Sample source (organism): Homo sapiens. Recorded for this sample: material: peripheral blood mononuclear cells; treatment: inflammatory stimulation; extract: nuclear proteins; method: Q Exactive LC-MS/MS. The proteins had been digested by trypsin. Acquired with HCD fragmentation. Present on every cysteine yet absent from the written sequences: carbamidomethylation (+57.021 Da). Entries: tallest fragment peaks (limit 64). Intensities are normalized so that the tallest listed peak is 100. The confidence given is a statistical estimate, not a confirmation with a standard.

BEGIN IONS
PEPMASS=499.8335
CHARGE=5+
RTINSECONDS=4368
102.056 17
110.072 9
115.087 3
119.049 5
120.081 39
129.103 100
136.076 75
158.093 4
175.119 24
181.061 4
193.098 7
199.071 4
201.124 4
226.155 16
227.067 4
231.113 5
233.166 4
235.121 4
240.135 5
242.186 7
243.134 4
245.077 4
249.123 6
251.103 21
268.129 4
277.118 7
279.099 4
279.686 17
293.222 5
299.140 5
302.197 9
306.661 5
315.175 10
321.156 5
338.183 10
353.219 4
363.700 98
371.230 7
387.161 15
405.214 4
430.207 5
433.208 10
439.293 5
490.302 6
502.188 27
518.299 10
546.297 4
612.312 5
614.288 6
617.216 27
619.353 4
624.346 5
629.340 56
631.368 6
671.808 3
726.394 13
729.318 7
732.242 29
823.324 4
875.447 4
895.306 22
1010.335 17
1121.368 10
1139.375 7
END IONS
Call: LKEFLEDYDDDRDDPKYYR
Confidence: near certain, 99%
Calculated mass: 2494.1288 Da; Error: +0.9 ppm; Cleavages seen: 11 of 18; Taxon: Homo sapiens; Neutral mass: 2494.131 Da; Stretches of unproven order: L1-K2, L5-D7, D11-D14, K16-Y17
What each peak is:
363.700 y5^2
136.076 immonium Y
629.340 y4
120.081 immonium F
502.188 internal DDDR
175.119 y1
251.103 internal DY-CO
102.056 immonium E
226.155 internal PK
387.161 internal DDR
726.394 y5
315.175 y4^2
338.183 y2
518.299 b4
729.318 y11^2
242.186 b2
277.118 internal EF
371.230 b3
490.302 a4
249.123 internal EF-CO
614.288 y9^2
321.156 y2-NH3
612.312 y4-NH3
306.661 y4-NH3^2
227.067 internal ED-H2O
279.099 internal DY
353.219 b3-H2O
405.214 internal KEF
245.077 internal ED
875.447 b7
243.134 internal LE
158.093 y1-NH3
671.808 y10^2